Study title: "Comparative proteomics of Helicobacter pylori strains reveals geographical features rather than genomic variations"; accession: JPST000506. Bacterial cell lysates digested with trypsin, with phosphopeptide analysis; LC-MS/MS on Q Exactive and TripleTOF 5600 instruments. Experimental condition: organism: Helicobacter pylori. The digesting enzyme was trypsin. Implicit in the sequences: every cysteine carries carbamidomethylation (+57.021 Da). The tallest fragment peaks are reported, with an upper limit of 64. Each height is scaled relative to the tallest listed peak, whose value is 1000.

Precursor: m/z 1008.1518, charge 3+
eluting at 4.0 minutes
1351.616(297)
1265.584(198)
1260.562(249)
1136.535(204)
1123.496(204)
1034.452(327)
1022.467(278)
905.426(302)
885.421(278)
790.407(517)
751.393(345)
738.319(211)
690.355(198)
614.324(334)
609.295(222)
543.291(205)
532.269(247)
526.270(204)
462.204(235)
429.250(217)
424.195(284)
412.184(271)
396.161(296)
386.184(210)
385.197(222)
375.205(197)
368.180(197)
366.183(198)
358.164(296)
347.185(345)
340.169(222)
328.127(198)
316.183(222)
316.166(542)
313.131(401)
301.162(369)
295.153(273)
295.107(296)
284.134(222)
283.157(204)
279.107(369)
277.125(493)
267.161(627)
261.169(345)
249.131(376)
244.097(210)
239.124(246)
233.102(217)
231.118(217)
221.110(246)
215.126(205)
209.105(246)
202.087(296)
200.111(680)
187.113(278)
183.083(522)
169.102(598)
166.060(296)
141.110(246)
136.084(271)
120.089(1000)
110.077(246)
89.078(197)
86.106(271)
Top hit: AQFFENSVLLPAFINAHTHFEFSNNK
How sure: about even, 60%
Precursor neutral mass: 3021.434 Da
What each peak is: {"y3": 375.21, "y5": 609.30, "y7": 885.42, "b8-18": 905.43, "y8": 1022.47, "y9": 1123.50, "y10": 1260.56}